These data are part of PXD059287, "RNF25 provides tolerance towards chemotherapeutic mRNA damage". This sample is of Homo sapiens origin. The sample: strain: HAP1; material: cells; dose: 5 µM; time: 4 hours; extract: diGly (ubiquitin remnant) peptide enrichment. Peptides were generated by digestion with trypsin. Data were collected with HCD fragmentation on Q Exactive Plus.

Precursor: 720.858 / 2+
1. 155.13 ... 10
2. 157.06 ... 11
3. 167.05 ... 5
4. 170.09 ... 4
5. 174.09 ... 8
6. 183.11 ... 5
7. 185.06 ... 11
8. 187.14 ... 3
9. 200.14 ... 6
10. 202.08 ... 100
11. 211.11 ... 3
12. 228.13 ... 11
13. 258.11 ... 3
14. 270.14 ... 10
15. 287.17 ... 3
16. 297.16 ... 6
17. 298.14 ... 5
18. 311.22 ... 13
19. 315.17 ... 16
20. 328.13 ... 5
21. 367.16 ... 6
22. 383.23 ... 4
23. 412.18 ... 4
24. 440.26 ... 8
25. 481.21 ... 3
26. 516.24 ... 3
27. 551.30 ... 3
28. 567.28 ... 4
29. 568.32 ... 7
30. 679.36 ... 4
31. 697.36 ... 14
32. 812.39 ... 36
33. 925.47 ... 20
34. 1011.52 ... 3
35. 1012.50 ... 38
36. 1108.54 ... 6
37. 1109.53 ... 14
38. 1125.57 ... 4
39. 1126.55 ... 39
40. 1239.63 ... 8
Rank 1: SNLNSLDEQEGVK[+8.0142]
Estimated probability: 99%
Other candidates: -
Bonds covered: 10 of 12; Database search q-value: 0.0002; Protein's organism: Homo sapiens; Observed mass: 1439.701 Da
Annotated peaks: 202.08 -> b2; 1126.55 -> y10; 1012.50 -> y9; 812.39 -> y7; 925.47 -> y8; 315.17 -> b3; 1109.53 -> y10-NH3; 697.36 -> y6; 311.22 -> y3; 185.06 -> b2-NH3; 228.13 -> internal NL; 155.13 -> y1; 440.26 -> y4; 1239.63 -> y11; 174.09 -> a2; 568.32 -> y5; 1108.54 -> y10-H2O; 297.16 -> b3-H2O; 200.14 -> internal NL-CO; 298.14 -> b3-NH3; 679.36 -> y6-H2O; 412.18 -> b4-NH3; 551.30 -> y5-NH3; 258.11 -> internal EQ; 516.24 -> b5; 287.17 -> a3